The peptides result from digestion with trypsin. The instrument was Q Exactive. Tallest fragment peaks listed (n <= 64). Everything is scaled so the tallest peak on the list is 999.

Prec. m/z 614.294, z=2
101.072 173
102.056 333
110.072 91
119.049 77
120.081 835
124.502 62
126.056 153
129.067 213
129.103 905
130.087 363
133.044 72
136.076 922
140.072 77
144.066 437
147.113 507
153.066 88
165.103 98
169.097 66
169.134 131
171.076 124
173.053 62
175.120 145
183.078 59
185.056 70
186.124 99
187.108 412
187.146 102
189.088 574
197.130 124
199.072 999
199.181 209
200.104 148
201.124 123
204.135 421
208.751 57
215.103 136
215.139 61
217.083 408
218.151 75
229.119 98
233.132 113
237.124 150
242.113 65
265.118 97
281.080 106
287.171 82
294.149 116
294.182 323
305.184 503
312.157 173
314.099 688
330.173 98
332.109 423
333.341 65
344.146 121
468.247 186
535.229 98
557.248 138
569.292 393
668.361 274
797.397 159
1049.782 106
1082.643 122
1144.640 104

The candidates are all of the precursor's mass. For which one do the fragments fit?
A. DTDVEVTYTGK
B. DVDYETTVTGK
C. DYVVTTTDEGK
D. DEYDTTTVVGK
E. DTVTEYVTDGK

Final answer: A, DTDVEVTYTGK. Matches among the b and y ions: 9 for A, 4 for B, 2 for C, 2 for D and 3 for E.

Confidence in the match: secure, 99%
Interpreted peaks: [(147.113, "y1"), (204.135, "y2"), (305.184, "y3"), (468.247, "y4"), (569.292, "y5"), (668.361, "y6"), (797.397, "y7"), (217.083, "b2"), (332.109, "b3"), (129.103, "y1-H2O"), (130.087, "y1-NH3"), (186.124, "y2-H2O"), (187.108, "y2-NH3"), (287.171, "y3-H2O"), (199.072, "b2-H2O"), (314.099, "b3-H2O"), (189.088, "a2"), (201.124, "internal VT"), (215.103, "internal DV"), (229.119, "internal VE"), (237.124, "internal TY-CO"), (265.118, "internal TY"), (344.146, "internal DVE"), (102.056, "Imm-E"), (136.076, "Imm-Y")]